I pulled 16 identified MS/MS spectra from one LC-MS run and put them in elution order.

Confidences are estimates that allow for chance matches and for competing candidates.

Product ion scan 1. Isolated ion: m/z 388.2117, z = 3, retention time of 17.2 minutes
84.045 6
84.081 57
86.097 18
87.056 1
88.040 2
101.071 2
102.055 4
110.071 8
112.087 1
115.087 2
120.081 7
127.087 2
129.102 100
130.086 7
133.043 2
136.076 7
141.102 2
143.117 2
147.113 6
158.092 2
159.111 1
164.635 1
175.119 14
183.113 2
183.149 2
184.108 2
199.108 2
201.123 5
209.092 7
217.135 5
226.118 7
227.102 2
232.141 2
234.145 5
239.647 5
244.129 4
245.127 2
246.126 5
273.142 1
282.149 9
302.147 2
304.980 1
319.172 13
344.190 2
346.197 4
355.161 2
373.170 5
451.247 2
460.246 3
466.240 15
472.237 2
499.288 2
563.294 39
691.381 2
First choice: DKEVKPFSGR, 98%
Error: -0.8 ppm
Fragment ions: [(175.119, "y1"), (232.141, "y2"), (319.172, "y3"), (466.240, "y4"), (563.294, "y5"), (282.149, "y5(2+)"), (691.381, "y6"), (346.197, "y6(2+)"), (460.246, "y8(2+)"), (244.129, "b2"), (373.170, "b3"), (472.237, "b4"), (158.092, "y1-17"), (302.147, "y3-17"), (273.142, "y5-18(2+)"), (451.247, "y8-18(2+)"), (226.118, "b2-18"), (227.102, "b2-17"), (355.161, "b3-18"), (88.040, "a1"), (84.045, "imm. E-18"), (84.081, "imm. K-17"), (102.055, "imm. E"), (112.087, "imm. R-17"), (120.081, "imm. F")]

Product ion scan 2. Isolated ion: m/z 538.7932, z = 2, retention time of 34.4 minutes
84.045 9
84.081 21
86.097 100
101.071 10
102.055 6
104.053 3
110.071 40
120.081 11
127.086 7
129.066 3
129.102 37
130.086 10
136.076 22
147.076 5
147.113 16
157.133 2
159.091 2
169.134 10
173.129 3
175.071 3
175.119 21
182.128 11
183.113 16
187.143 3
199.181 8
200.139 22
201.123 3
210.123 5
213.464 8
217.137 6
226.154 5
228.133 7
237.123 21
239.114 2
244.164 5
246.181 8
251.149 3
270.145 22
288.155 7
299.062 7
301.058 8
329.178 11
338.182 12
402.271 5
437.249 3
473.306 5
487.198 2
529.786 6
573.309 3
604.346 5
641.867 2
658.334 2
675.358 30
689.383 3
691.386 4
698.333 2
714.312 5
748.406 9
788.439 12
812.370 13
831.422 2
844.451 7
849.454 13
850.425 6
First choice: QVTGSMAGVVK, 99%
Error: +2.1 ppm
Fragment ions: [(147.113, "y1"), (246.181, "y2"), (402.271, "y4"), (473.306, "y5"), (604.346, "y6"), (691.386, "y7"), (748.406, "y8"), (849.454, "y9"), (228.133, "b2"), (329.178, "b3"), (129.102, "y1-18"), (130.086, "y1-17"), (210.123, "b2-18"), (714.312, "b8-18"), (101.071, "a1"), (200.139, "a2"), (529.786, "prec-18(2+)"), (84.045, "imm. Q-17"), (84.081, "imm. K-17"), (104.053, "imm. M")]

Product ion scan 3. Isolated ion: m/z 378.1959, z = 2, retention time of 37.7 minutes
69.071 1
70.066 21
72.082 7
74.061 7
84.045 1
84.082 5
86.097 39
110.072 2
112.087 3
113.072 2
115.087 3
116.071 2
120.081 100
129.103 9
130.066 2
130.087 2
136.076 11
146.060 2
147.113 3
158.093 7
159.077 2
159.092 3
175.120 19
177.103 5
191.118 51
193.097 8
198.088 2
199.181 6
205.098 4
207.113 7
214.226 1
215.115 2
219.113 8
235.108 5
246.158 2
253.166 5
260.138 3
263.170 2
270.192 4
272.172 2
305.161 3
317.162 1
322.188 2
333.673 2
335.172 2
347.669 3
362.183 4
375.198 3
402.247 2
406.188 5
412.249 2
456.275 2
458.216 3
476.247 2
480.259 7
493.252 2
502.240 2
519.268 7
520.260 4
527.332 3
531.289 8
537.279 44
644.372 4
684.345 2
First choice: AFGTGFR, 98%
Error: +1.4 ppm
Fragment ions: [(175.120, "y1"), (322.188, "y2"), (480.259, "y4"), (537.279, "y5"), (684.345, "y6"), (219.113, "b2"), (158.093, "y1-17"), (305.161, "y2-17"), (362.183, "y3-17"), (519.268, "y5-18"), (260.138, "y5-18(2+)"), (333.673, "y6-18(2+)"), (191.118, "a2"), (159.077, "GT internal"), (177.103, "FG-28 internal"), (205.098, "FG internal"), (74.061, "imm. T"), (112.087, "imm. R-17"), (120.081, "imm. F")]

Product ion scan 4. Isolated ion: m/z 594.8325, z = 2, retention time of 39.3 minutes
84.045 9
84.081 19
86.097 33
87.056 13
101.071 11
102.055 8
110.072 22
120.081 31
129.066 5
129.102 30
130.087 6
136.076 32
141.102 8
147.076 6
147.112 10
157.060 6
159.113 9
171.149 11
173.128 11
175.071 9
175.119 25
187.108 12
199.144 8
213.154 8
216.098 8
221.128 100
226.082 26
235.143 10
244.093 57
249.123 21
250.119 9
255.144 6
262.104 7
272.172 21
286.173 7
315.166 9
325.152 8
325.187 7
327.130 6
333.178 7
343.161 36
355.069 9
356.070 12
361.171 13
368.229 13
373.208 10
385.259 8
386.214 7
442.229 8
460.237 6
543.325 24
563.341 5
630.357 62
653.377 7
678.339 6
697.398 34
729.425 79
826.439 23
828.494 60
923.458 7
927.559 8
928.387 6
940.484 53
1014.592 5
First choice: SSSVVVSGTPIR, 98%
Error: -0.5 ppm
Fragment ions: [(175.119, "y1"), (385.259, "y3"), (543.325, "y5"), (630.357, "y6"), (729.425, "y7"), (828.494, "y8"), (927.559, "y9"), (1014.592, "y10"), (175.071, "b2"), (262.104, "b3"), (361.171, "b4"), (460.237, "b5"), (368.229, "y3-17"), (157.060, "b2-18"), (244.093, "b3-18"), (343.161, "b4-18"), (442.229, "b5-18"), (147.076, "a2"), (333.178, "a4"), (159.113, "SV-28 internal"), (171.149, "VV-28 internal"), (187.108, "SV internal"), (199.144, "VV internal"), (286.173, "SVV internal"), (373.208, "SSVV internal"), (86.097, "imm. L/I")]

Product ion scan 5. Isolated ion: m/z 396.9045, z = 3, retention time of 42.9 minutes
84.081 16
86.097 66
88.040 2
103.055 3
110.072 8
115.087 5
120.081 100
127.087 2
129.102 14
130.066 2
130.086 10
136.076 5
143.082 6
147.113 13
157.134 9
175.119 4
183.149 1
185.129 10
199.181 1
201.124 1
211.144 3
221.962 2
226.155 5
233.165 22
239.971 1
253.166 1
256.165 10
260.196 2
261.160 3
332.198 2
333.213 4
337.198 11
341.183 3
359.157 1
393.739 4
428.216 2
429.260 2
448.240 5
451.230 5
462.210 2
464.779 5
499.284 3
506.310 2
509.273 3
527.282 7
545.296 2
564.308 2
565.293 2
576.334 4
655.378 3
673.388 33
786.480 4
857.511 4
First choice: FLAALPKDSVK, 99%
Error: +0.2 ppm
Fragment ions: [(147.113, "y1"), (333.213, "y3"), (448.240, "y4"), (576.334, "y5"), (673.388, "y6"), (337.198, "y6(2+)"), (786.480, "y7"), (393.739, "y7(2+)"), (857.511, "y8"), (429.260, "y8(2+)"), (464.779, "y9(2+)"), (261.160, "b2"), (332.198, "b3"), (129.102, "y1-18"), (130.086, "y1-17"), (655.378, "y6-18"), (233.165, "a2"), (115.087, "AA-28 internal"), (143.082, "AA internal"), (157.134, "LA-28 internal"), (183.149, "LP-28 internal"), (185.129, "LA internal"), (211.144, "LP internal"), (226.155, "PK internal"), (256.165, "LAA internal"), (341.183, "PKD internal"), (428.216, "PKDS internal"), (527.282, "PKDSV internal"), (84.081, "imm. K-17"), (86.097, "imm. L/I"), (88.040, "imm. D"), (120.081, "imm. F")]

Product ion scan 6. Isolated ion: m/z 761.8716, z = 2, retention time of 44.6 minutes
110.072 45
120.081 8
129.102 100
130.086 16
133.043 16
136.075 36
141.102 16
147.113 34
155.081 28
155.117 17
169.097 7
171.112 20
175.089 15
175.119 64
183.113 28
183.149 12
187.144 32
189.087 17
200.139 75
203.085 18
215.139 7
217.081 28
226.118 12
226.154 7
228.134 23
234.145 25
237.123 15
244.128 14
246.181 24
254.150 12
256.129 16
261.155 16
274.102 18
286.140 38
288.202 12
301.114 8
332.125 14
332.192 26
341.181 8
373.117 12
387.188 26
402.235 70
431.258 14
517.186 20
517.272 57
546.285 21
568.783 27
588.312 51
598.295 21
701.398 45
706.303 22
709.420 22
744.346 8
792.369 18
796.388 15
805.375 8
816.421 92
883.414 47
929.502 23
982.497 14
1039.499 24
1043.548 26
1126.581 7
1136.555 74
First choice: LGDTPGVSYSDVANK, 99%
Error: -1.6 ppm
Fragment ions: [(147.113, "y1"), (261.155, "y2"), (332.192, "y3"), (431.258, "y4"), (546.285, "y5"), (796.388, "y7"), (883.414, "y8"), (982.497, "y9"), (1039.499, "y10"), (1136.555, "y11"), (568.783, "y11(2+)"), (171.112, "b2"), (286.140, "b3"), (387.188, "b4"), (129.102, "y1-18"), (130.086, "y1-17"), (244.128, "y2-17"), (254.150, "PGV internal"), (256.129, "TPG internal"), (274.102, "GDT internal"), (341.181, "PGVS internal"), (136.075, "imm. Y")]

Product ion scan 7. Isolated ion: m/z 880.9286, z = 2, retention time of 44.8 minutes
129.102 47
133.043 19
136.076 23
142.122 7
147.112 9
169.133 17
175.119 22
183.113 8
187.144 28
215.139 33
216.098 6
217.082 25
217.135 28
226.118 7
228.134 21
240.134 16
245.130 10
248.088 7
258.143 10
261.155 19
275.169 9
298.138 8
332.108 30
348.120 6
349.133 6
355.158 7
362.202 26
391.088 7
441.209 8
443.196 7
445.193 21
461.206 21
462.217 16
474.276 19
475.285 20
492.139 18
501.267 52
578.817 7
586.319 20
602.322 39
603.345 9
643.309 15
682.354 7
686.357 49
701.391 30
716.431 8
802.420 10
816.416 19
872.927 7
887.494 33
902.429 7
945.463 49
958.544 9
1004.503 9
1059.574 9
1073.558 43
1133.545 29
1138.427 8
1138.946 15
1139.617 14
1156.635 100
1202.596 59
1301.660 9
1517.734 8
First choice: ITDDC(cam)PTAGNIQLTNK, 99%
Error: +0.9 ppm
Fragment ions: [(147.112, "y1"), (261.155, "y2"), (362.202, "y3"), (475.285, "y4"), (603.345, "y5"), (716.431, "y6"), (887.494, "y8"), (958.544, "y9"), (1059.574, "y10"), (1156.635, "y11"), (578.817, "y11(2+)"), (215.139, "b2"), (445.193, "b4"), (129.102, "y1-18"), (586.319, "y5-17"), (1139.617, "y11-17"), (187.144, "a2"), (332.108, "TDD internal"), (391.088, "DDC(cam) internal"), (441.209, "PTAGN internal"), (492.139, "TDDC(cam) internal"), (133.043, "imm. C(cam)")]

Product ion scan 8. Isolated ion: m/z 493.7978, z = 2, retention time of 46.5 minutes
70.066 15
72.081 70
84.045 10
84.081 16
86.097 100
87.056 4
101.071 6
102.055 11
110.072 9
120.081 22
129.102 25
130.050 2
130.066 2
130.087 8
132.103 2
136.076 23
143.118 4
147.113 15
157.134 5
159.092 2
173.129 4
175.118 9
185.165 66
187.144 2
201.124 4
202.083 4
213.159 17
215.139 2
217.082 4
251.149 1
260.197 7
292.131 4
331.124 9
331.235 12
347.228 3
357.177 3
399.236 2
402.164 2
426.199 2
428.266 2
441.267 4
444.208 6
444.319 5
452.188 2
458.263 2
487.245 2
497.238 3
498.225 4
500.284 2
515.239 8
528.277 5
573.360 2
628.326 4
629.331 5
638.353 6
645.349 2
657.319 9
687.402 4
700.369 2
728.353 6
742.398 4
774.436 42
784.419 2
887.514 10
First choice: VLSNELALK, 99%
Error: +0.3 ppm
Fragment ions: [(147.113, "y1"), (260.197, "y2"), (331.235, "y3"), (444.319, "y4"), (573.360, "y5"), (687.402, "y6"), (774.436, "y7"), (887.514, "y8"), (213.159, "b2"), (129.102, "y1-18"), (130.087, "y1-17"), (638.353, "b6-18"), (185.165, "a2"), (173.129, "LS-28 internal"), (201.124, "LS internal"), (202.083, "SN internal"), (331.124, "SNE internal"), (357.177, "NEL internal"), (444.208, "LSNE internal"), (72.081, "imm. V"), (84.045, "imm. E-18"), (84.081, "imm. K-17"), (86.097, "imm. L/I"), (87.056, "imm. N"), (102.055, "imm. E")]

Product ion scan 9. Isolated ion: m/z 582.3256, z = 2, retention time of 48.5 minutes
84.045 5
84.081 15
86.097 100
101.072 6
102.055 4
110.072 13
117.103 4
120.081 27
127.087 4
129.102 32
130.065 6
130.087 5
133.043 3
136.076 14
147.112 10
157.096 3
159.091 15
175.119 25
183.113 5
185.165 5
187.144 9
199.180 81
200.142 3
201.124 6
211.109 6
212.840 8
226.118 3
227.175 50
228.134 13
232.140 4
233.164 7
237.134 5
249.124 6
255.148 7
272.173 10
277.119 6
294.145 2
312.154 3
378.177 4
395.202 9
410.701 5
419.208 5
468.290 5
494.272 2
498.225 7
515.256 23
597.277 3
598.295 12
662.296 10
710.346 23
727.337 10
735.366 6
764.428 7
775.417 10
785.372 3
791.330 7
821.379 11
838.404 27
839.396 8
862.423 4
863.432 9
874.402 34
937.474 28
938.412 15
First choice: LLVQESVYGR, 99%
Error: +1.7 ppm
Fragment ions: [(175.119, "y1"), (232.140, "y2"), (395.202, "y3"), (494.272, "y4"), (710.346, "y6"), (838.404, "y7"), (937.474, "y8"), (227.175, "b2"), (378.177, "y3-17"), (821.379, "y7-17"), (410.701, "y7-18(2+)"), (199.180, "a2"), (228.134, "VQ internal"), (84.045, "imm. E-18"), (86.097, "imm. L/I"), (101.072, "imm. Q"), (102.055, "imm. E"), (136.076, "imm. Y")]

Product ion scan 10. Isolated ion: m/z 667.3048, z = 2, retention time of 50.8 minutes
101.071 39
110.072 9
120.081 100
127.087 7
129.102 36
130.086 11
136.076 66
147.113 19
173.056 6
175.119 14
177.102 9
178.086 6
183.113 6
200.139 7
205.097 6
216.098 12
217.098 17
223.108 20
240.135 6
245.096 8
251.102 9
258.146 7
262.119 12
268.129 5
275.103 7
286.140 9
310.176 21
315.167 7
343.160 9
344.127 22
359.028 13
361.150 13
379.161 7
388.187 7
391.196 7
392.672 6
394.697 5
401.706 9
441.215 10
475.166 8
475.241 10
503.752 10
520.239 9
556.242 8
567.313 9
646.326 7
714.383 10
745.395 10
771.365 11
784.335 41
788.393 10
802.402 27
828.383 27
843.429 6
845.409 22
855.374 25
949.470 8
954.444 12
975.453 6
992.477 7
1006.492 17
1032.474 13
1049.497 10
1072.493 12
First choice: FNGGDEFGTVYK, 95%
Error: -2.7 ppm
Fragment ions: [(147.113, "y1"), (310.176, "y2"), (567.313, "y5"), (714.383, "y6"), (843.429, "y7"), (1072.493, "y10"), (262.119, "b2"), (129.102, "y1-18"), (130.086, "y1-17"), (240.135, "GTV-18 internal"), (258.146, "GTV internal"), (120.081, "imm. F"), (136.076, "imm. Y")]
Another precursor seems to contribute: YSQVAPMDMYK, 2+, precursor 666.80. Ions: b2 251.102, b3 379.161, y3 441.215, y4 556.242, y6 784.335, y7 855.374, y8 954.444

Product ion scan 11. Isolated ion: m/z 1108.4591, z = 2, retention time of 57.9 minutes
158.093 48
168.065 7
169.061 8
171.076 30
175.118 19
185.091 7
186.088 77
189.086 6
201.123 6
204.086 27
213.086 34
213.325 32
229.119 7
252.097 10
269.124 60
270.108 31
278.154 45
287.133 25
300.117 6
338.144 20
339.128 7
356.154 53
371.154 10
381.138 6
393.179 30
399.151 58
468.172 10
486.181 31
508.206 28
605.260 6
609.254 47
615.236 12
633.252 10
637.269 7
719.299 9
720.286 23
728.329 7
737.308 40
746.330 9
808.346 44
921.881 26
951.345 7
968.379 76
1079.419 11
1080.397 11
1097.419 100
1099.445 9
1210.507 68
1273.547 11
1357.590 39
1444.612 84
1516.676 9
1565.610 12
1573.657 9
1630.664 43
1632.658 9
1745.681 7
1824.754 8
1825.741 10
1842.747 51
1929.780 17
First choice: NATSPDGESFIEC(cam)AQTDDMK, 99%
Error: -0.4 ppm
Fragment ions: [(278.154, "y2"), (393.179, "y3"), (508.206, "y4"), (609.254, "y5"), (737.308, "y6"), (808.346, "y7"), (968.379, "y8"), (1097.419, "y9"), (1210.507, "y10"), (1357.590, "y11"), (1444.612, "y12"), (1573.657, "y13"), (1630.664, "y14"), (1745.681, "y15"), (1842.747, "y16"), (921.881, "y16(2+)"), (1929.780, "y17"), (186.088, "b2"), (287.133, "b3"), (719.299, "y6-18"), (720.286, "y6-17"), (951.345, "y8-17"), (1079.419, "y9-18"), (1080.397, "y9-17"), (1824.754, "y16-18"), (1825.741, "y16-17"), (169.061, "b2-17"), (269.124, "b3-18"), (270.108, "b3-17"), (356.154, "b4-18"), (158.093, "a2"), (1099.445, "prec-18(2+)"), (171.076, "TS-18 internal"), (185.091, "SP internal"), (189.086, "TS internal"), (213.086, "PD internal"), (300.117, "SPD internal"), (399.151, "PDGE internal"), (486.181, "PDGES internal"), (633.252, "PDGESF internal")]

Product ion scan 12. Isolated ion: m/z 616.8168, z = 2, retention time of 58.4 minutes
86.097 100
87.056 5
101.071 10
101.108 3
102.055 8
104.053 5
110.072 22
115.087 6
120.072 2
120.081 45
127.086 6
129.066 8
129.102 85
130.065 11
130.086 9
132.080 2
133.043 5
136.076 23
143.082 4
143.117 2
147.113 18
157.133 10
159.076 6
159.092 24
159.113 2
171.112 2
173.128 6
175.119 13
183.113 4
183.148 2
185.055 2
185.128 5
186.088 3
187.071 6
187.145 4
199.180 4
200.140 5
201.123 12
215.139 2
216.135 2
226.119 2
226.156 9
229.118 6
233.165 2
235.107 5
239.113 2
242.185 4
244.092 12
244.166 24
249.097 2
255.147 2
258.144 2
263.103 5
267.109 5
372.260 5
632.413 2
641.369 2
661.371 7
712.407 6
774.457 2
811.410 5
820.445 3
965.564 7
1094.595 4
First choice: GAGDGTISWGLAK, 90%
Error: -0.5 ppm
Fragment ions: [(147.113, "y1"), (661.371, "y6"), (774.457, "y7"), (129.066, "b2"), (186.088, "b3"), (129.102, "y1-18"), (130.086, "y1-17"), (200.140, "y2-18"), (201.123, "y2-17"), (101.071, "a2"), (244.092, "AGD internal"), (86.097, "imm. L/I"), (101.108, "imm. K"), (159.092, "imm. W")]

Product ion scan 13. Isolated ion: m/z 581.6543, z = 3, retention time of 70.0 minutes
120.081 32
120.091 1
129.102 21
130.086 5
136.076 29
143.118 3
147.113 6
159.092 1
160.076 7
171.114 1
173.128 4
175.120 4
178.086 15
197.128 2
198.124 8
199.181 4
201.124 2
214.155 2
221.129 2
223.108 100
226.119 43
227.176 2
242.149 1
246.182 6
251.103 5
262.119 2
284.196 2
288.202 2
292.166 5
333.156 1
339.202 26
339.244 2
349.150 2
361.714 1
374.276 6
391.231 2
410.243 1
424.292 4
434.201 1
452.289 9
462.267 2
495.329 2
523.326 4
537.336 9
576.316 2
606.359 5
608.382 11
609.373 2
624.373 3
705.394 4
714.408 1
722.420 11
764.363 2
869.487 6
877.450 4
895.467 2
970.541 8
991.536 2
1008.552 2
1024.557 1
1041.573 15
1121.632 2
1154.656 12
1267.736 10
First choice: SYPQLLATFNAYKVK, 99%
Error: +0.4 ppm
Fragment ions: [(147.113, "y1"), (246.182, "y2"), (374.276, "y3"), (537.336, "y4"), (608.382, "y5"), (722.420, "y6"), (361.714, "y6(2+)"), (869.487, "y7"), (970.541, "y8"), (1041.573, "y9"), (1154.656, "y10"), (1267.736, "y11"), (251.103, "b2"), (129.102, "y1-18"), (130.086, "y1-17"), (705.394, "y6-17"), (223.108, "a2"), (198.124, "PQ-28 internal"), (199.181, "LL-28 internal"), (214.155, "QL-28 internal"), (226.119, "PQ internal"), (227.176, "LL internal"), (242.149, "QL internal"), (262.119, "FN internal"), (292.166, "YK internal"), (333.156, "FNA internal"), (339.202, "PQL internal"), (349.150, "NAY internal"), (391.231, "YKV internal"), (434.201, "ATFN internal"), (452.289, "PQLL internal"), (523.326, "PQLLA internal"), (624.373, "PQLLAT internal"), (120.081, "imm. F"), (136.076, "imm. Y")]

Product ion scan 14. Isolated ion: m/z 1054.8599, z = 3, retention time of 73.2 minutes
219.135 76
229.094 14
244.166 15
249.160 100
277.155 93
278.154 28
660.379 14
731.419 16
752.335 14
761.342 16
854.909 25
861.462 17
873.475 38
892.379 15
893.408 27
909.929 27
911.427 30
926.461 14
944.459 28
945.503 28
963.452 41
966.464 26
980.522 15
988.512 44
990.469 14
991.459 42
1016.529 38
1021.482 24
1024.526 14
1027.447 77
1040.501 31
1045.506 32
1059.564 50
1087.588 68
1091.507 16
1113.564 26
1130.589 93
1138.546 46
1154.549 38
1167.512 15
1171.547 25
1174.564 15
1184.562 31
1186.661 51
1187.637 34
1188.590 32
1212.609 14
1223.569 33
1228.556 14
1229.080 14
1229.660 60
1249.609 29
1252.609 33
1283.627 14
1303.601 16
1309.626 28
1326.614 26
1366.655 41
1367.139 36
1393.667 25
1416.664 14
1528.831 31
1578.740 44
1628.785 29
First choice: YLVDSEWKLDSNQPTKADGAGVENNVITV, 90%
Error: +2.0 ppm
Fragment ions: [(219.135, "y2"), (277.155, "b2"), (893.408, "b7"), (1249.609, "b10"), (1578.740, "b13"), (1138.546, "b21(2+)"), (1252.609, "b23(2+)"), (1309.626, "b24(2+)"), (1366.655, "b25(2+)"), (944.459, "b16-17(2+)"), (249.160, "a2")]

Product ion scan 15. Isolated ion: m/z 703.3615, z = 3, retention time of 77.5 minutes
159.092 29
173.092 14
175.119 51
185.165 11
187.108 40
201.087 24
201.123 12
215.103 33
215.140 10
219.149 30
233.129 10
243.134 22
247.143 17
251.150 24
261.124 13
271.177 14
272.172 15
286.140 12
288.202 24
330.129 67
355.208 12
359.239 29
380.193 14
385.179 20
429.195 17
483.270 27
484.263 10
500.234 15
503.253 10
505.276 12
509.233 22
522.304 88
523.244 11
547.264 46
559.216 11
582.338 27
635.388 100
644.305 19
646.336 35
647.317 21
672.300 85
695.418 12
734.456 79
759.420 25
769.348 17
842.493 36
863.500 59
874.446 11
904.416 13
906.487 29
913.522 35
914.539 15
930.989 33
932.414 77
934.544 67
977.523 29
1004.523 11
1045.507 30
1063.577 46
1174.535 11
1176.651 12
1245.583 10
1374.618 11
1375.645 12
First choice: LHEEYPYLEAEVIYAIR, 99%
Error: +0.0 ppm
Fragment ions: [(175.119, "y1"), (288.202, "y2"), (359.239, "y3"), (522.304, "y4"), (635.388, "y5"), (734.456, "y6"), (863.500, "y7"), (934.544, "y8"), (1063.577, "y9"), (1176.651, "y10"), (251.150, "b2"), (380.193, "b3"), (509.233, "b4"), (672.300, "b5"), (769.348, "b6"), (385.179, "b6(2+)"), (932.414, "b7"), (1045.507, "b8"), (1174.535, "b9"), (1245.583, "b10"), (1374.618, "b11"), (271.177, "y2-17"), (505.276, "y4-17"), (644.305, "a5"), (904.416, "a7"), (173.092, "EA-28 internal"), (201.087, "EA internal"), (215.140, "LE-28 internal"), (233.129, "YP-28 internal"), (243.134, "LE internal"), (261.124, "YP internal"), (330.129, "EAE internal"), (429.195, "EAEV internal"), (503.253, "PYLE internal"), (559.216, "HEEY internal")]

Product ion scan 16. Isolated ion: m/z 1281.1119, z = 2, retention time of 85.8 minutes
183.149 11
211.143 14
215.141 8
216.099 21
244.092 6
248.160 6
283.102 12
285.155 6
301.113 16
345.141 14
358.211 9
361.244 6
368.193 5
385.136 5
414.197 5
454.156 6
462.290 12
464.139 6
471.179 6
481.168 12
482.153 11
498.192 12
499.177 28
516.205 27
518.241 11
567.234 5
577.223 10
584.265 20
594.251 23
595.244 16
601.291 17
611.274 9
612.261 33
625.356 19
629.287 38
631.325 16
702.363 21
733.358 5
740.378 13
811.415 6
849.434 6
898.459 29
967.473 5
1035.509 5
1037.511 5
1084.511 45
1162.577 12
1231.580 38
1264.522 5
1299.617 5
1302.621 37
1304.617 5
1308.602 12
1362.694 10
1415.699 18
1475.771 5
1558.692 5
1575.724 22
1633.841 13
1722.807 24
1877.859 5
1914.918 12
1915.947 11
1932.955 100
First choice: TNEGNIPIFC(cam)LAFGESADYTLTK, 99%
Error: -2.5 ppm
Fragment ions: [(248.160, "y2"), (361.244, "y3"), (462.290, "y4"), (625.356, "y5"), (740.378, "y6"), (811.415, "y7"), (898.459, "y8"), (1084.511, "y10"), (1231.580, "y11"), (1302.621, "y12"), (1415.699, "y13"), (1575.724, "y14"), (1722.807, "y15"), (1932.955, "y17"), (216.099, "b2"), (345.141, "b3"), (516.205, "b5"), (629.287, "b6"), (1558.692, "y14-17"), (1914.918, "y17-18"), (385.136, "b4-17"), (498.192, "b5-18"), (499.177, "b5-17"), (611.274, "b6-18"), (612.261, "b6-17"), (601.291, "a6"), (183.149, "IP-28 internal"), (211.143, "IP internal"), (215.141, "TL internal"), (244.092, "NE internal"), (283.102, "NEG-18 internal"), (285.155, "GNI internal"), (301.113, "NEG internal"), (358.211, "PIF internal"), (414.197, "EGNI internal"), (518.241, "PIFC(cam) internal"), (631.325, "PIFC(cam)L internal"), (702.363, "PIFC(cam)LA internal")]

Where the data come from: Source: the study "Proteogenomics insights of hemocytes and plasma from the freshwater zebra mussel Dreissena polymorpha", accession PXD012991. This one is from Dreissena polymorpha. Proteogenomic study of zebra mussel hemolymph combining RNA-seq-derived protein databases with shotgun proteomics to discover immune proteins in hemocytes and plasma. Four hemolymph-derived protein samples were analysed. Proteolysis: trypsin. Acquisition instrument: Q Exactive.